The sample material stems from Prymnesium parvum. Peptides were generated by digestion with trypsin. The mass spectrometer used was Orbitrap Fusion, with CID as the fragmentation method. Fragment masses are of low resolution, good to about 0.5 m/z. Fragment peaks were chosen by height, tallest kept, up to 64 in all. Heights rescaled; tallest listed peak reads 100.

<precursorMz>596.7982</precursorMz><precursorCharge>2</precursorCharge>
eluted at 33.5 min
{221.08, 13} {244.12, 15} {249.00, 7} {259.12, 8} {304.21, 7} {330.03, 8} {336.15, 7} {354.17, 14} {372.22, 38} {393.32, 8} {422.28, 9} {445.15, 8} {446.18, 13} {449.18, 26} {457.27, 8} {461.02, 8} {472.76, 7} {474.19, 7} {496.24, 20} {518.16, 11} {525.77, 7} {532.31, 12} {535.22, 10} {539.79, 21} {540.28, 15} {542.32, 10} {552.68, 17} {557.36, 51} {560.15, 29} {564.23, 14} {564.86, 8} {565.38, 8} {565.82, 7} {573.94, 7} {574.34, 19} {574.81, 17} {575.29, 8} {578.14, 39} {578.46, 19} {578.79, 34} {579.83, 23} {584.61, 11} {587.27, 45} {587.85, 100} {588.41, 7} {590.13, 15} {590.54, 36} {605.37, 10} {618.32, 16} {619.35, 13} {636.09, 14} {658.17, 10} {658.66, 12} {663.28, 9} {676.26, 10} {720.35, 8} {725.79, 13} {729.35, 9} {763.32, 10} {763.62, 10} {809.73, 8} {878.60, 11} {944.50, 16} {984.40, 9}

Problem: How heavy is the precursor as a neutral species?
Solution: The value is 1191.582 Da, the product of (m/z − 1.00728) and 2.

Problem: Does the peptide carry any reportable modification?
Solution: Modifications to report: none.

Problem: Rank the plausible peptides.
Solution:
1. TFSQATPTSPR (prob. 99%)

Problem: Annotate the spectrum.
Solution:
587.85	parent-H2O²⁺
557.36	y5
944.50	y9
618.32	b6-H2O
540.28	y5-NH3
221.08	a2
446.18	b4-H2O
518.16	b5-NH3
535.22	b5
658.17	y6
729.35	y7
330.03	y6²⁺
336.15	b3
249.00	b2
472.76	y9²⁺

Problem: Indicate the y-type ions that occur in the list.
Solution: y5, y6, y7 and y9.

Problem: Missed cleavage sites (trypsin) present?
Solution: No, none.

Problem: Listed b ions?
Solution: b2, b3 and b5.

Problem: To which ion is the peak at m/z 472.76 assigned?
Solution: The ion observed at m/z 472.76 is y9²⁺. It represents the last 9 residues (SQATPTSPR), charge 2+.